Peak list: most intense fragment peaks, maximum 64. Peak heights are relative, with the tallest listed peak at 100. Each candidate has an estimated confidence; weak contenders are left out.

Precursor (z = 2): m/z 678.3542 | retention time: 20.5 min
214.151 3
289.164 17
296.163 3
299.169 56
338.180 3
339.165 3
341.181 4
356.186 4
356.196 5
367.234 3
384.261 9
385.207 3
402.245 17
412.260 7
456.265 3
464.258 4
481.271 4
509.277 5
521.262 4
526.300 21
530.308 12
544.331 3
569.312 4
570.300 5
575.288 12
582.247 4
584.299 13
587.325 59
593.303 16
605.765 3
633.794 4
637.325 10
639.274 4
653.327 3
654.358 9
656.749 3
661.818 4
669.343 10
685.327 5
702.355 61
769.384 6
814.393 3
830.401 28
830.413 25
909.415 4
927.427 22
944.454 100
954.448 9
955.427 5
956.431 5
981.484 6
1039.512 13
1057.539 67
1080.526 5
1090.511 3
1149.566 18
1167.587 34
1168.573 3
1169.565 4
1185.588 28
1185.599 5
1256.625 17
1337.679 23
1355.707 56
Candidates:
#1 VAQINQDGQLNR, 99%
Molecular formula: C55H94N20O20
Calculated monoisotopic mass: 1354.6953 Da
Error: -1.1 ppm
Explained intensity: 73%
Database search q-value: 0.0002
Source protein: TonB-dependent outer membrane receptor ChvT (chvT, A0A0H3CCA6)
Location: 189-200
Precursor neutral mass: 1354.694 Da
Order taken from the database: N11-R12
Annotated peaks: 289.16: y2 | 402.25: y3 | 530.31: y4 | 587.33: y5 | 702.36: y6 | 830.41: y7 | 944.45: y8 | 1057.54: y9 | 1185.60: y10 | 593.30: y10++ | 1256.63: y11 | 299.17: b3 | 412.26: b4 | 526.30: b5 | 654.36: b6 | 769.38: b7 | 570.30: y5-NH3 | 685.33: y6-NH3 | 927.43: y8-NH3 | 1167.59: y10-H2O | 1168.57: y10-NH3 | 584.30: y10-H2O++ | 509.28: b5-NH3 | 637.33: b6-NH3 | 384.26: a4 | 669.34: parent-H2O++ | 1355.71: parent

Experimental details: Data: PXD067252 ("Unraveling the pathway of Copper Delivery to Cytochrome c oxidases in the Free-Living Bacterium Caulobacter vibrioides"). In terms of species, the sample is from Caulobacter vibrioides NA1000. Experimental condition: strain: NA1000; material: whole cells. Peptides were generated by digestion with trypsin. Instrument | timsTOF Pro.